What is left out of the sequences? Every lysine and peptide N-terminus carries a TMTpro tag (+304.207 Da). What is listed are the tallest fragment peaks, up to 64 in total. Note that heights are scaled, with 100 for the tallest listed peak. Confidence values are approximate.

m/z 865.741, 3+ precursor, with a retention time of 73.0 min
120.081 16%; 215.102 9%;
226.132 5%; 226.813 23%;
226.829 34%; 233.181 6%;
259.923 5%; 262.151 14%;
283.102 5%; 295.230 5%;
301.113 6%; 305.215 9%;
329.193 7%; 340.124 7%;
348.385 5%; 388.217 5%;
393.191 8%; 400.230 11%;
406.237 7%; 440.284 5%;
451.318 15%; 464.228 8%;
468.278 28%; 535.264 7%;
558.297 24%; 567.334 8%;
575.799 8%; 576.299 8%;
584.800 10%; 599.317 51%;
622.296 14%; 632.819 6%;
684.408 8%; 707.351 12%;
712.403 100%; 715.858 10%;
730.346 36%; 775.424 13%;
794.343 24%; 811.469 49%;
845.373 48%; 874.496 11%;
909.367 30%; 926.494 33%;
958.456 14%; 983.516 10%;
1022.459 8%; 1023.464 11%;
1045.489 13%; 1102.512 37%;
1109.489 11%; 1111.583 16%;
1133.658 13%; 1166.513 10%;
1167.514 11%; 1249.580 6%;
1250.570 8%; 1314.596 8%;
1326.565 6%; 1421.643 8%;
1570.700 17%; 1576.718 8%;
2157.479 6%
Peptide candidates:
1) YMLVDGQGNFGSIDGDSAAAM(ox)R (0.99)
Modified residues: oxidation on M21
Monoisotopic mass: 2594.2066 Da
Bonds covered: 16 of 21
Explained peaks: 712.403 = b3, 599.317 = b2, 811.469 = b4, 845.373 = y9-CH4SO, 1102.512 = y12-CH4SO, 730.346 = y8-CH4SO, 926.494 = b5, 909.367 = y9, 468.278 = b1, 794.343 = y8, 558.297 = y6-CH4SO, 120.081 = imm(F), 1111.583 = b7, 622.296 = y6, 958.456 = y10-CH4SO, 1045.489 = y11-CH4SO, 400.230 = y4-CH4SO, 1109.489 = y11, 1167.514 = y12 isotope, 983.516 = b6, 1166.513 = y12, 305.215 = intact tag, 215.102 = VD internal, 464.228 = y4, 393.191 = y3, 1022.459 = y10, 684.408 = a3, 329.193 = y3-CH4SO, 535.264 = y5, 301.113 = DGQ internal, 1249.580 = y13-CH4SO, 440.284 = a1

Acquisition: enzyme=trypsin. Acquisition was done on Orbitrap Fusion Lumos.